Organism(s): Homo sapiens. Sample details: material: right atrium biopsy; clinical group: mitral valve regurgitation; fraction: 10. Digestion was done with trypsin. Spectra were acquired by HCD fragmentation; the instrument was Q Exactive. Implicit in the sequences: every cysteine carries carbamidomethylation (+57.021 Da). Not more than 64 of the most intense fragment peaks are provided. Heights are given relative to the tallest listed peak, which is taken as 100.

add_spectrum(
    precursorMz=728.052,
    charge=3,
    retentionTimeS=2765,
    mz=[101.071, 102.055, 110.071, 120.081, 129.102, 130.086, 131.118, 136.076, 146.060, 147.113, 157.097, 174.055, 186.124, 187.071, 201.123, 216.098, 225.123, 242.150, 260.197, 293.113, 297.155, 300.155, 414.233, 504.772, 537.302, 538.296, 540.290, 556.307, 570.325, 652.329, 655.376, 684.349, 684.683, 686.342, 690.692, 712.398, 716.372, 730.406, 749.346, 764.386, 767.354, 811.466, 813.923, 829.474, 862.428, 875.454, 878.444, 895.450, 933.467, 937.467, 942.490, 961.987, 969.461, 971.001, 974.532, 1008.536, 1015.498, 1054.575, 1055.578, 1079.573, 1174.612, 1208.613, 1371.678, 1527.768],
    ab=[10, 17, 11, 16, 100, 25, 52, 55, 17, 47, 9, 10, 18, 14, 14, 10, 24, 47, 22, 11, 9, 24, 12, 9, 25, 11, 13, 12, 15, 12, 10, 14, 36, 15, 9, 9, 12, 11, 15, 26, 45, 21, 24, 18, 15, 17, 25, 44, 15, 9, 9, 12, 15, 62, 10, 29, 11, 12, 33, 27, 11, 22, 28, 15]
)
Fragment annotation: 147.113 [y1 +K] | 260.197 [y2 +L] | 537.302 [y4 +SW(kyn)] | 652.329 [y5 +D] | 767.354 [y6 +D] | 895.450 [y7 +K] | 1008.536 [y8 +L] | 504.772 [y8(2+)] | 1079.573 [y9 +A] | 540.290 [y9(2+)] | 1208.613 [y10 +E] | 1371.678 [y11 +Y] | 686.342 [y11(2+)] | 1527.768 [y13 +GV] | 764.386 [y13(2+)] | 813.923 [y14(2+) +V] | 878.444 [y15(2+) +E] | 942.490 [y16(2+) +K] | 971.001 [y17(2+) +G] | 242.150 [b2 +LQ] | 556.307 [b5 +GKE] | 655.376 [b6 +V] | 712.398 [b7 +G] | 811.466 [b8 +V] | 974.532 [b9 +Y] | 1174.612 [b11 +EA] | 129.102 [y1-H2O] | 130.086 [y1-NH3] | 749.346 [y6-H2O] | 225.123 [b2-NH3] | 538.296 [b5-H2O] | 157.097 [int. VG] | 186.124 [int. GK] | 293.113 [int. YE] | 414.233 [int. GKEV] | 101.071 [imm(Q)] | 102.055 [imm(E)] | 136.076 [imm(Y)]
Likeliest peptide: LQGKEVGVYEALKDDSW(kyn)LK (prob. 0.90)
PTMs: oxidation to kynurenine on W17; Formula: C98H156N24O32; Monoisotopic mass: 2181.1317 Da; Cleavages seen: 16 of 18; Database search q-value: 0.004; Protein: Malate dehydrogenase, cytoplasmic (MDH1, P40925); Location: 202-220; Residues the ladder does not order: L1-Q2, S16-W17